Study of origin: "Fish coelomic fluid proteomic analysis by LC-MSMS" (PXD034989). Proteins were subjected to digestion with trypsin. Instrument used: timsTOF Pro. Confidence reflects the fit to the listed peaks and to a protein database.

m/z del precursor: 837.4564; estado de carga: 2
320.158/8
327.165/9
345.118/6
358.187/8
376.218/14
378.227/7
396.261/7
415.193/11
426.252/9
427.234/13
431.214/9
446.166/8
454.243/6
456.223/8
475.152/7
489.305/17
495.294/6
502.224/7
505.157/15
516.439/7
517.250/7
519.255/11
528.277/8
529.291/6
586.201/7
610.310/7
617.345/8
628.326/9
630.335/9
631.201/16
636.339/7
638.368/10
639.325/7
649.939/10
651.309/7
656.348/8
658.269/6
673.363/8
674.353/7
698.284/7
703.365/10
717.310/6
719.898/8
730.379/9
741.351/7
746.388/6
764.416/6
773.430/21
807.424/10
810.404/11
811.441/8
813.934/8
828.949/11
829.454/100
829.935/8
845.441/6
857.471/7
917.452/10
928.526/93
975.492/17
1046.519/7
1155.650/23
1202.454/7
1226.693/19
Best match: FATQANIVGPWIQTK
Confidence in the match: very strong
Mods: none
Monoisotopic mass: 1672.8937 Da
Precursor error: +2.7 ppm
Matched intensity: 46%
Backbone bonds with an ion: 7 of 14
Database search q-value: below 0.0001
Order not shown by the fragments: F1-T3, N6-I7, G9-W11, Q13-K15
Peak labels:
y7 829.454
y8 928.526
y10 1155.650
y11 1226.693
y4 489.305
y3 376.218
int(TQAN) 415.193
precursor-NH3(2+) 828.949
b5 519.255
y13-NH3(2+) 719.898
y7-H2O 811.441
b3 320.158
b5-NH3 502.224
b8 845.441
int(GPWI) 454.243
b7 746.388